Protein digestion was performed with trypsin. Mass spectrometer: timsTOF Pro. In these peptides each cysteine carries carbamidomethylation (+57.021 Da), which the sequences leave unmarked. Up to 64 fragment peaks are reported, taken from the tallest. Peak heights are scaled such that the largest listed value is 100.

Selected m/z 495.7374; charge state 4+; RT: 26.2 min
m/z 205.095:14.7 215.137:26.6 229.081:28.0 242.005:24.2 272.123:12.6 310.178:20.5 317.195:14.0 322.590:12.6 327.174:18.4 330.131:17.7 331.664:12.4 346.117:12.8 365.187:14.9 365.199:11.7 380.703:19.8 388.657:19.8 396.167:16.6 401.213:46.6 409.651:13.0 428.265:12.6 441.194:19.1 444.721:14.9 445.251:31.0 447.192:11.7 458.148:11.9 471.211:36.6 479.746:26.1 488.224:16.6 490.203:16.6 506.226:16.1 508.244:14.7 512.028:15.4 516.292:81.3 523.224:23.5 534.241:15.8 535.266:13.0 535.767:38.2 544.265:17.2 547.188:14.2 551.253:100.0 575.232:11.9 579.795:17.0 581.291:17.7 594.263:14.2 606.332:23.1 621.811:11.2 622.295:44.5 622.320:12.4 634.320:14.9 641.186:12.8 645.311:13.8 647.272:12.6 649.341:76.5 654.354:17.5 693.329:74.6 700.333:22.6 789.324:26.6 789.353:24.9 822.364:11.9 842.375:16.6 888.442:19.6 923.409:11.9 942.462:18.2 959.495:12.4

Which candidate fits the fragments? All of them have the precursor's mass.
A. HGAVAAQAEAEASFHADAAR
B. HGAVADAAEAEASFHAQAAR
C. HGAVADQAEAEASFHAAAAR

(B)

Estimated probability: 0.99
Explained peaks:
- y3 +AAR, 317.195
- y4 +Q, 445.251
- y5 +A, 516.292
- y6^2+ +H, 327.174
- y9^2+ +ASF, 479.746
- y10^2+ +E, 544.265
- y11^2+ +A, 579.795
- b4, 365.199
- b6 +AD, 551.253
- b7 +A, 622.295
- b8 +A, 693.329
- b9 +E, 822.364
- y10-H2O^2+, 535.266
- internal AAE, 272.123
- internal EAE, 330.131